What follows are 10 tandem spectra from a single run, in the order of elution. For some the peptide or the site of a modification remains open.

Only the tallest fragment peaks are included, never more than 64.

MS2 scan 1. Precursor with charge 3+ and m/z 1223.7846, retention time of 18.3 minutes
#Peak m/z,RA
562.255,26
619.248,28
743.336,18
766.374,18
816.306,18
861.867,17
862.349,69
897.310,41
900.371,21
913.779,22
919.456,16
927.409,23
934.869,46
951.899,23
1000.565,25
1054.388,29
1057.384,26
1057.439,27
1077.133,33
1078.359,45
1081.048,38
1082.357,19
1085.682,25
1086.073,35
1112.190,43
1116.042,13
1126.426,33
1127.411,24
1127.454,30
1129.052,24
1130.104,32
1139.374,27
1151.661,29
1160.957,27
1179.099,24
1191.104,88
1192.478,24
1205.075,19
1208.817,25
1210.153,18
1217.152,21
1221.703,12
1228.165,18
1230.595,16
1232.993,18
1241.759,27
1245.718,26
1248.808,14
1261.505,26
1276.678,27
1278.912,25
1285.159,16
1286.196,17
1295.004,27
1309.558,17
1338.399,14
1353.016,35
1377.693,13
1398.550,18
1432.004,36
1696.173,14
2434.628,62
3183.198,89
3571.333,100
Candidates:
1. MHNLHGTKPPPS[Phospho]EGS[Phospho]DEEEEEEDEEDEEER 0.55
Fragment matches: 562.255 is y4 | 919.456 is b8 | 1082.357 is y17^2 | 1191.104 is prec-H3PO4^3 | 1261.505 is b22-H3PO4^2 | 1278.912 is y20^2

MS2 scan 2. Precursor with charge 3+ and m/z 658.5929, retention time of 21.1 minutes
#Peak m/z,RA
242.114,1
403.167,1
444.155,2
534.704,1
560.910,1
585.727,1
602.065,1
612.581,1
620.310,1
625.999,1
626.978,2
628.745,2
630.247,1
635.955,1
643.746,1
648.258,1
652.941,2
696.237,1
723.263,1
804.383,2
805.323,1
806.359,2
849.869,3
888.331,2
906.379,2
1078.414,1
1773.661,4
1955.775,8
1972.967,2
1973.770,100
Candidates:
1. SLY[Phospho]HDISGDTSGDY[Phospho]RK 0.85
Formula: C77H118N22O35P2
Explained intensity: 77%
Bond coverage: 7 of 15
Species: Homo sapiens
Fragment matches: 403.167 is y6^2 | 444.155 is b3 | 534.704 is b9^2 | 628.745 is b11^2 | 648.258 is b12-H2O^2 | 696.237 is b5 | 805.323 is y6 | 906.379 is y7 | 1078.414 is y9 | 1773.661 is y14 | 1973.770 is prec

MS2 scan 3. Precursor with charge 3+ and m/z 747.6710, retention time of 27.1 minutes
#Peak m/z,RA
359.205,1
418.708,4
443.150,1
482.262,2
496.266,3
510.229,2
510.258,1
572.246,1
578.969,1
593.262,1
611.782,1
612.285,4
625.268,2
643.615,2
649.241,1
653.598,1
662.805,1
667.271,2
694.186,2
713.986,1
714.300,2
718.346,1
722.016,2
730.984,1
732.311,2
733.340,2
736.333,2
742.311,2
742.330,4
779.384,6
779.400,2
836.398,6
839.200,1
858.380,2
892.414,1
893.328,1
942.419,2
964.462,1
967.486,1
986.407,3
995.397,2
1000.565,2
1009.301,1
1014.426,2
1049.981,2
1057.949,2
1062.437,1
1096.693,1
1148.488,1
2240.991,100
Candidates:
1. KIEYY[Phospho]LEEEQGPADHPSR 0.45
2. KIEY[Phospho]YLEEEQGPADHPSR 0.40
Positional isomers that this scan does not fully resolve.
Species: Homo sapiens
Fragment matches for the leading candidate: 359.205 is y3 | 418.708 is y8^2 | 496.266 is y4 | 510.229 is b7^2 | 611.782 is y11^2 | 667.271 is y16^3 | 779.384 is y7 | 836.398 is y8 | 964.462 is y9 | 1148.488 is b8 | 2240.991 is prec

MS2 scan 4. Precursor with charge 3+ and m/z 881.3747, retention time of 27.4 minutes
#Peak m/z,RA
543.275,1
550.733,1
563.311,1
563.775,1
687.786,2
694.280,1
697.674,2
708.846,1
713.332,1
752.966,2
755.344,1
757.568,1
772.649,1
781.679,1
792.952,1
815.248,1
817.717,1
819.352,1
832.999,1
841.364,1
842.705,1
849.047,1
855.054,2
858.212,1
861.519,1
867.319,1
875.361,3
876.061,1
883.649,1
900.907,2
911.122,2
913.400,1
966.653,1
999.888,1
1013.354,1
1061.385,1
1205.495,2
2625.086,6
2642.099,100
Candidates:
1. RTSY[Phospho]EPFHPGPS[Phospho]PVDHDSLESK 0.40
2. RTS[Phospho]YEPFHPGPS[Phospho]PVDHDSLESK 0.10
3. RT[Phospho]SYEPFHPGPS[Phospho]PVDHDSLESK 0.05
Positional isomers that this scan does not fully resolve.
Fragment matches for the leading candidate: 563.311 is y5 | 563.775 is y10^2 | 841.364 is y15^2 | 875.361 is prec-H2O^3 | 913.400 is y8-NH3 | 2642.099 is prec

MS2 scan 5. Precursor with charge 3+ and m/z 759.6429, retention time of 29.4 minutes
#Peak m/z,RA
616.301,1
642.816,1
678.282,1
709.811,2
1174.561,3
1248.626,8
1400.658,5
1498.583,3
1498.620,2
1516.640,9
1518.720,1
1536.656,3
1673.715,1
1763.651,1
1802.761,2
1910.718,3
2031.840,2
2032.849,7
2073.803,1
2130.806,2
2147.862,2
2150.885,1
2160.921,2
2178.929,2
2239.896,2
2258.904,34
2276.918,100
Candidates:
1. EDTEEHHLRDY[Phospho]FEEYGK 0.65
2. EDTEEHHLRDYFEEY[Phospho]GK 0.25
Positional isomers that this scan does not fully resolve.
Species: Homo sapiens
Fragment matches for the leading candidate: 1536.656 is y11 | 1673.715 is y12 | 1763.651 is b13-H2O | 1802.761 is y13 | 1910.718 is b14 | 2032.849 is y15 | 2073.803 is b15 | 2130.806 is b16 | 2147.862 is y16 | 2276.918 is prec

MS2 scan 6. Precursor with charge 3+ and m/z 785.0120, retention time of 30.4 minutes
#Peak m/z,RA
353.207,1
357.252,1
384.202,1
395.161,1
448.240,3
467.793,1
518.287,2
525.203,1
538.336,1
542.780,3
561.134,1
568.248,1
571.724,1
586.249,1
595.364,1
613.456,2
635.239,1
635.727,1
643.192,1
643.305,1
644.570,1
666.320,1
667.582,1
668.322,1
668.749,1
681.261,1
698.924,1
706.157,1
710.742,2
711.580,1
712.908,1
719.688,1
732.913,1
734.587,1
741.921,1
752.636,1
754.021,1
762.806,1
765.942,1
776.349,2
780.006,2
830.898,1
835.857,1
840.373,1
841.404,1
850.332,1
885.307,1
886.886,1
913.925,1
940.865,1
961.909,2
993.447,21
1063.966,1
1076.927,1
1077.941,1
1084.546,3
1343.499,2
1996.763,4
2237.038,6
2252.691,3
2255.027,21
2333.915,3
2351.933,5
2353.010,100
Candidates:
1. RVS[Phospho]RSSFSS[Phospho]DPDESEGIPLK 0.05
2. RVS[Phospho]RSSFS[Phospho]SDPDESEGIPLK 0.05
3. RVSRS[Phospho]SFSS[Phospho]DPDESEGIPLK 0.05
4. RVSRS[Phospho]SFS[Phospho]SDPDESEGIPLK 0.05
Positional isomers that this scan does not fully resolve.
Fragment matches for the leading candidate: 357.252 is y3 | 542.780 is y10^2 | 586.249 is b10-H3PO4^2 | 635.239 is b10^2 | 666.320 is b5 | 835.857 is y15-NH3^2 | 1084.546 is y10 | 1996.763 is b17 | 2353.010 is prec

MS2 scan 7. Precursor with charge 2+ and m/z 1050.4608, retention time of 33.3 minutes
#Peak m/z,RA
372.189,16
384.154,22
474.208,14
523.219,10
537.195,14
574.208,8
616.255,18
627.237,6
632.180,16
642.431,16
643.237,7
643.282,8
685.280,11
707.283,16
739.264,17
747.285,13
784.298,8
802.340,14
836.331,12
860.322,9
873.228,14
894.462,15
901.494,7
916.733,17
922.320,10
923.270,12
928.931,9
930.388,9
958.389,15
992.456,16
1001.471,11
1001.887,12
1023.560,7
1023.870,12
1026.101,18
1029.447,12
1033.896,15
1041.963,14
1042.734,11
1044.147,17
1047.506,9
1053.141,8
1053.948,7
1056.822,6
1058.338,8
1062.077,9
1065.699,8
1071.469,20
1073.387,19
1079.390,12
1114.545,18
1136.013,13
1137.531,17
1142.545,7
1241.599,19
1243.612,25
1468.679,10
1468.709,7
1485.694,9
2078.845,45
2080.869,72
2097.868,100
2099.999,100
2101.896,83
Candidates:
1. NETGGGEGVEVLVNEPY[Phospho]EK 0.90
Formula: C86H135N22O37P
Explained intensity: 13%
Bond coverage: 5 of 18
Species: Homo sapiens
Fragment matches: 384.154 is b4-H2O | 627.237 is b7-H2O | 784.298 is b9-NH3 | 928.931 is y17^2 | 930.388 is b10 | 958.389 is y7 | 1001.471 is prec-H3PO4^2 | 1029.447 is b11 | 1041.963 is prec-NH3^2 | 1071.469 is y8 | 1142.545 is b12 | 1241.599 is b13

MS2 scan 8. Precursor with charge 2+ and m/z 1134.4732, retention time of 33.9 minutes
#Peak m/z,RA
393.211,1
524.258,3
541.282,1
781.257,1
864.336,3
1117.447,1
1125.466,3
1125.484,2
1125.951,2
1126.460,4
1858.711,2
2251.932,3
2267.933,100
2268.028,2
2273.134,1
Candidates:
1. QPAIMPGQSYGLEDGSC[Carbamidomethyl]SY[Phospho]K 0.35
2. QPAIMPGQSYGLEDGSC[Carbamidomethyl]S[Phospho]YK 0.10
3. QPAIMPGQSYGLEDGS[Phospho]C[Carbamidomethyl]SYK 0.10
Positional isomers that this scan does not fully resolve.
Fragment matches for the leading candidate: 393.211 is b4-NH3 | 524.258 is b5-NH3 | 541.282 is b5 | 781.257 is y6 | 864.336 is y15^2 | 1125.466 is prec-H2O^2 | 1125.951 is prec-NH3^2 | 1126.460 is prec-NH3^2 13C | 1858.711 is y16 | 2267.933 is prec

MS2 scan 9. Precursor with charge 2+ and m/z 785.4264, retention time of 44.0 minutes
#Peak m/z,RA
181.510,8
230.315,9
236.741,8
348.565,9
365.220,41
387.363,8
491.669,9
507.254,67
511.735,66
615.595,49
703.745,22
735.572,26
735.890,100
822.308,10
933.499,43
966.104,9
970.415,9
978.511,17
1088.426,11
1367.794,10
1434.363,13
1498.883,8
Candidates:
1. VPPAINQFTQALDR 0.50
Fragment matches: 365.220 is b4 | 735.890 is y13^2 | 978.511 is y8

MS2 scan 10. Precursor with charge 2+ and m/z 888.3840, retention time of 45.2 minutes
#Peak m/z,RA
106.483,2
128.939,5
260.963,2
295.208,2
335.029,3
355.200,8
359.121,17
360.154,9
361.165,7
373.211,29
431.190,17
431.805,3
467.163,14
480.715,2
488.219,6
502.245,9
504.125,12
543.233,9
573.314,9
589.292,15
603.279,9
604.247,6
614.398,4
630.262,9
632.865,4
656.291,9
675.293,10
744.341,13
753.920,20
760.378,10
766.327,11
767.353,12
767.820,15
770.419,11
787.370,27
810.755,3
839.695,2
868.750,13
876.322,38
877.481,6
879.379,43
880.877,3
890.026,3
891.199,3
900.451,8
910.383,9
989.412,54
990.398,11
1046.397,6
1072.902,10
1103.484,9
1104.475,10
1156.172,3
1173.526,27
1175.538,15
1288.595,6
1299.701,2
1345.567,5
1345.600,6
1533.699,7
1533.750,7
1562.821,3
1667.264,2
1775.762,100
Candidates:
1. MIDAGDALIY[Phospho]MEPEK 0.99
Formula: C74H119N16O28PS2
Explained intensity: 55%
Bond coverage: 9 of 14
Species: Homo sapiens
Fragment matches: 355.200 is y3-H2O | 359.121 is DAGD internal | 360.154 is b3 | 373.211 is y3 | 431.190 is b4 | 488.219 is b5 | 502.245 is y4 | 543.233 is y8-NH3^2 | 766.327 is y13^2 | 787.370 is b8 | 876.322 is y6 | 879.379 is prec-H2O^2 | 900.451 is b9 | 989.412 is y7 | 1173.526 is y9 | 1345.567 is y11 | 1775.762 is prec

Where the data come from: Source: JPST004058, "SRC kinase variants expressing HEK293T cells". The sample under study is from Homo sapiens. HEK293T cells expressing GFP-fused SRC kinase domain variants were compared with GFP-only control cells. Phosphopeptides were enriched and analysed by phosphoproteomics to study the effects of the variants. Sample conditions: strain: HEK293T; material: cell lysate; extract: TiO2 phosphopeptide enrichment. Protease used: trypsin.